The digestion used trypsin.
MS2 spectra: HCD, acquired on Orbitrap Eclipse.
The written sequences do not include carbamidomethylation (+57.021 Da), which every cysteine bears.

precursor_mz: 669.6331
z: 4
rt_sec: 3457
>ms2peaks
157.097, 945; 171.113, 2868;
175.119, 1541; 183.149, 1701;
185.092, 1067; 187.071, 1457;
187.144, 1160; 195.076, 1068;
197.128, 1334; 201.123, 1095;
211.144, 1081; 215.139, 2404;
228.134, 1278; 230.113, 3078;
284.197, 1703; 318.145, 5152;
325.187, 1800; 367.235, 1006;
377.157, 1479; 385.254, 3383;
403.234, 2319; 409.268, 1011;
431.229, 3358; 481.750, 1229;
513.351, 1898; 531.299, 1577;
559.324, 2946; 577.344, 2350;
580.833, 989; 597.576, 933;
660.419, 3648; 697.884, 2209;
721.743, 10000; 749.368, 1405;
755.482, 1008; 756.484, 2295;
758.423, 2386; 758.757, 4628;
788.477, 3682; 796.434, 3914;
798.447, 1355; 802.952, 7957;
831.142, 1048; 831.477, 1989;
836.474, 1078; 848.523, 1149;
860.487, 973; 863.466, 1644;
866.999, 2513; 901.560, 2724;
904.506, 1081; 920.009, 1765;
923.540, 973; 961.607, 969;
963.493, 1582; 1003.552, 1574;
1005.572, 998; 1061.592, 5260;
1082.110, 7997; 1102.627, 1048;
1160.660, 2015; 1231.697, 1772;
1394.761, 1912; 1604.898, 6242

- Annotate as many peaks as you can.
  - 175.119: y1 +R
- 385.254: y3 +PI
- 513.351: y4 +K
- 660.419: y5 +F
- 788.477: y6 +Q
- 901.560: y7 +L
- 1061.592: y8 +C
- 531.299: y8++
- 1160.660: y9 +V
- 580.833: y9++
- 1231.697: y10 +A
- 1394.761: y11 +Y
- 697.884: y11++
- 1604.898: y13 +PI
- 802.952: y13++
- 866.999: y14++ +K
- 923.540: y15++ +L
- 1082.110: y18++ +PGY
- 721.743: y18+++
- 171.113: b2 +GI
- 284.197: b3 +I
- 367.235: b4-H2O
- 183.149: internal PI-CO
- 187.144: internal IT-CO
- 197.128: internal IT-H2O
- 211.144: internal PI
- 215.139: internal IT
- 230.113: internal TQ
- 318.145: internal PGY
- 431.229: internal PGYL
- 559.324: internal PGYLK

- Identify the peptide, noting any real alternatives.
  GIITQPGYLKPIYAVCLQFKPIR (high)